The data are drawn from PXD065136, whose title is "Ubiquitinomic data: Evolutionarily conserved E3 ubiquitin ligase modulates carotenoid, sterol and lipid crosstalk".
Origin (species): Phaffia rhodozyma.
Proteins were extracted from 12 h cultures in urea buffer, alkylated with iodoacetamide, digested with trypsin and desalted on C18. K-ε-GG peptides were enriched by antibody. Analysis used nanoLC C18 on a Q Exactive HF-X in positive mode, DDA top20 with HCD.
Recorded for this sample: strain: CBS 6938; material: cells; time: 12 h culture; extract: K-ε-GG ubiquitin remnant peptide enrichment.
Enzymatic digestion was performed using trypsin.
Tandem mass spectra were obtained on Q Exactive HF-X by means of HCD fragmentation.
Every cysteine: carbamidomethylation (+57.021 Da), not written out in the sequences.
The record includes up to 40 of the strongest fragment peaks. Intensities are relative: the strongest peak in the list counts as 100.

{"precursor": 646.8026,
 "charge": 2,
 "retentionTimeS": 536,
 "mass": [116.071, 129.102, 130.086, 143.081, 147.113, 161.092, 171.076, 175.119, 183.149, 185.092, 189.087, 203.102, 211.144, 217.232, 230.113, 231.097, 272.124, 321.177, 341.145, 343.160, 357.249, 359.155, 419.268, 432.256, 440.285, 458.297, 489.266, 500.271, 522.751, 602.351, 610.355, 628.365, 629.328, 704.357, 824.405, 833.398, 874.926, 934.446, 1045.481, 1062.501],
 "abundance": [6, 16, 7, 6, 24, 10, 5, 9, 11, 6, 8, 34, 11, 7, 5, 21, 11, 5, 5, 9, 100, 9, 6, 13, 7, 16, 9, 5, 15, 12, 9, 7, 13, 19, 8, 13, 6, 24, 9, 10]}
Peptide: TEQTESQNEVK
Match confidence: 99%
Mods: none | Molecular formula: C51H85N15O24 | Explained intensity: 42% | Cleavages seen: 6 of 10 | Stretches of unproven order: T1-E2, S6-Q7, N8-V10
Identified fragments:
* 129.10 = y1-H2O
* 130.09 = y1-NH3
* 147.11 = y1
* 203.10 = a2
* 231.10 = b2
* 341.15 = b3-H2O
* 343.16 = int(NEV)
* 359.16 = b3
* 489.27 = y4
* 522.75 = y9-H2O²⁺
* 704.36 = y6
* 833.40 = y7
* 934.45 = y8
* 1045.48 = y9-NH3
* 1062.50 = y9